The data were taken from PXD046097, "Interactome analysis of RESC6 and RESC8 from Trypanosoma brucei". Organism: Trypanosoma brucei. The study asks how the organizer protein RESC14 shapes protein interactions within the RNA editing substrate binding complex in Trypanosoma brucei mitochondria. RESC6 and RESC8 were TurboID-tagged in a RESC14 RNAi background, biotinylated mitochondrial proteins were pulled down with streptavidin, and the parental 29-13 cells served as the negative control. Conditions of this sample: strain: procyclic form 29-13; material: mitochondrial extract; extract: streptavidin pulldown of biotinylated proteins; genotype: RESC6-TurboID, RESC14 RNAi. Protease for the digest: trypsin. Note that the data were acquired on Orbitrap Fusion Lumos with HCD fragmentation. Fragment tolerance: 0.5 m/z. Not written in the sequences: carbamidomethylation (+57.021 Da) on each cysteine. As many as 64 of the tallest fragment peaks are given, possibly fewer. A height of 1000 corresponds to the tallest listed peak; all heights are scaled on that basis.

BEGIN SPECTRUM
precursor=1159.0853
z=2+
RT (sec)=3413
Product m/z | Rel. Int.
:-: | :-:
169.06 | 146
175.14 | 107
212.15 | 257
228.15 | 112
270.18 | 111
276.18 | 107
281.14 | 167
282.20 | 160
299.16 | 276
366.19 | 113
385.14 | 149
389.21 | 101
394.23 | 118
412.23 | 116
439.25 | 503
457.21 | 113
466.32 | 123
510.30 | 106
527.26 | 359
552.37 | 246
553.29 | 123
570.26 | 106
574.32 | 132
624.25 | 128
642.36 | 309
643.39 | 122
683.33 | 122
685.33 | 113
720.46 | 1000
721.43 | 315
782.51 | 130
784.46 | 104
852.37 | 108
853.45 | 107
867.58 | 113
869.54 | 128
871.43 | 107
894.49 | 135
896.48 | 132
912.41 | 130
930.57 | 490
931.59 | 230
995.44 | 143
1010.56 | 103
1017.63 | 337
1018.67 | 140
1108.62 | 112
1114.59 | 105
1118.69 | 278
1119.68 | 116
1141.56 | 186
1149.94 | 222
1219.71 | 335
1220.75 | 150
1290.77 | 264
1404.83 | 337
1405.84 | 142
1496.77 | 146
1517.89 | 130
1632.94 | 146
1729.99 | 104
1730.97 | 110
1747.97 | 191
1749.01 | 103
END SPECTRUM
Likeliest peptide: SAPNSLDDLNATTSPLPAIYEK (very high)
Formula: C101H161N25O37
Theoretical neutral mass: 2316.1485 Da
Mass error: +3.2 ppm
Intensity explained: 56%
Cleavages seen: 13 of 21
Protein: Uncharacterized protein (Tb11.01.1040, Q384A1)
Stretches of unproven order: S1-S5, P15-L16, P17-I19, E21-K22
Labelled peaks: 276.18 y2, 439.25 y3, 720.46 y6, 930.57 y8, 1017.63 y9, 1118.69 y10, 1219.71 y11, 1290.77 y12, 1404.83 y13, 1517.89 y14, 1632.94 y15, 1747.97 y16, 457.21 b5, 570.26 b6, 685.33 b7, 1729.99 y16-H2O, 782.51 b8-H2O, 896.48 b9-NH3, 1010.56 b10-NH3, 228.15 a3, 552.37 y4 or b6-H2O, 721.43 y6 isotope, 931.59 y8 isotope, 1018.67 y9 isotope, 1119.68 y10 isotope, 1220.75 y11 isotope, 1405.84 y13 isotope, 1730.97 y16-H2O isotope, 1749.01 y16 isotope